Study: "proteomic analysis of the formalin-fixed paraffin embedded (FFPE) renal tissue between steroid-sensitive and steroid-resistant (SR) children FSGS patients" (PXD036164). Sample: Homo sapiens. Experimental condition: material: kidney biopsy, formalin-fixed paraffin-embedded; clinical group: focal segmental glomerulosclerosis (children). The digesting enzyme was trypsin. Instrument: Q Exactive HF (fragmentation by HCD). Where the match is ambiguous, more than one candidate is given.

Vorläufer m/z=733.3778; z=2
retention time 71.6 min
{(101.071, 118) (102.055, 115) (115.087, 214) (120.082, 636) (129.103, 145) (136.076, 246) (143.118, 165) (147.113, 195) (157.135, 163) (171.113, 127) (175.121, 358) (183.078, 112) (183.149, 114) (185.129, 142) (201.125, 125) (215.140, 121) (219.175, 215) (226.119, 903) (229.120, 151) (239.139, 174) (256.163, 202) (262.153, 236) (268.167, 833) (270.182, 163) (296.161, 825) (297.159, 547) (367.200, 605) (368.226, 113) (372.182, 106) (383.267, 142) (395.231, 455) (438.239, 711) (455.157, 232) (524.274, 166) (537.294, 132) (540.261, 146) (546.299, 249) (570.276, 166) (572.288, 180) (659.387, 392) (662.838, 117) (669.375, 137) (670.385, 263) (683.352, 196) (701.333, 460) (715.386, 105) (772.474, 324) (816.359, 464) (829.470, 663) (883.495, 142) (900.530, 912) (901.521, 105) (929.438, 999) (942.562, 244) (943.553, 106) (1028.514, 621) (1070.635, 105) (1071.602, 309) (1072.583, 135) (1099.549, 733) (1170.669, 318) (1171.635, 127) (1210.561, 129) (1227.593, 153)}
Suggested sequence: [Formyl]-IPQAVIDEFYSR, probability 90%
Modified residues: formylation on the N-terminus | Calculated monoisotopic mass: 1464.7249 Da | Share of listed intensity explained: 40% | Bond coverage: 10 of 11 | Organism: Homo sapiens | Residues whose order the peaks leave open: F9-Y10
Matched peaks: 929.438 -> y7; 1099.549 -> y9; 438.239 -> b4; 120.082 -> immonium F; 1028.514 -> y8; 367.200 -> b3; 297.159 -> internal PQA; 816.359 -> y6; 701.333 -> y5; 175.121 -> y1; 136.076 -> immonium Y; 262.153 -> y2; 572.288 -> y4; 239.139 -> b2; 1227.593 -> y10; 1210.561 -> y10-NH3; 101.071 -> immonium Q; 662.838 -> y11²⁺; 102.055 -> immonium E